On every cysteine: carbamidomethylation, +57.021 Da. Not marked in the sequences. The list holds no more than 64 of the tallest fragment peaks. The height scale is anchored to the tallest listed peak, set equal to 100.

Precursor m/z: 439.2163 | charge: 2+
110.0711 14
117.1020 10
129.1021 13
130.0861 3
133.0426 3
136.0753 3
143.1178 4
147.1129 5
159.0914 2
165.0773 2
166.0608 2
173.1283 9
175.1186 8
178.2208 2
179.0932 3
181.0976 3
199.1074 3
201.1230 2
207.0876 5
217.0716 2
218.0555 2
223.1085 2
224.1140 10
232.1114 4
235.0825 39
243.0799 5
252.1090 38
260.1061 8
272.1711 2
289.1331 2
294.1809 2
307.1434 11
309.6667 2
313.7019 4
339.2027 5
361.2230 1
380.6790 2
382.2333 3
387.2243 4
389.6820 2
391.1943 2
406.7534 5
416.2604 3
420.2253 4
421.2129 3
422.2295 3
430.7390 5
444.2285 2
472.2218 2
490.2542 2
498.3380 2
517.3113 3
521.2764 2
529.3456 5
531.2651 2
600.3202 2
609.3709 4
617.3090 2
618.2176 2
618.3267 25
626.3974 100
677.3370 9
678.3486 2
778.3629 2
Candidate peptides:
* VCPTICK - very high
Mods: only the fixed ones; Chemical formula: C36H64N10O11S2; Theoretical neutral mass: 876.4197 Da; Mass error: -1.9 ppm; Share of listed intensity explained: 20%; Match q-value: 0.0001
Matched peaks: y5 at 618.3267; y1-H2O at 129.1021; y2 at 307.1434; b2 at 260.1061; y1 at 147.1129; a2 at 232.1114; y3 at 420.2253; imm(C(cam)) at 133.0426; y1-NH3 at 130.0861; y4 at 521.2764; y5^2+ at 309.6667; y6-H2O^2+ at 380.6790; y2-H2O at 289.1331; y6 at 778.3629; y5-H2O at 600.3202; y6^2+ at 389.6820

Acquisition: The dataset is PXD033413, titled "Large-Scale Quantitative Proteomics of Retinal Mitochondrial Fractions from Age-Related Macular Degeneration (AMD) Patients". Organism(s): Homo sapiens. Sample details: material: retinal pigment epithelium, organelle-enriched fraction; clinical group: early AMD (Minnesota Grading System stage 2). Peptides were produced with trypsin as the protease. The spectra were recorded on Orbitrap Fusion Lumos.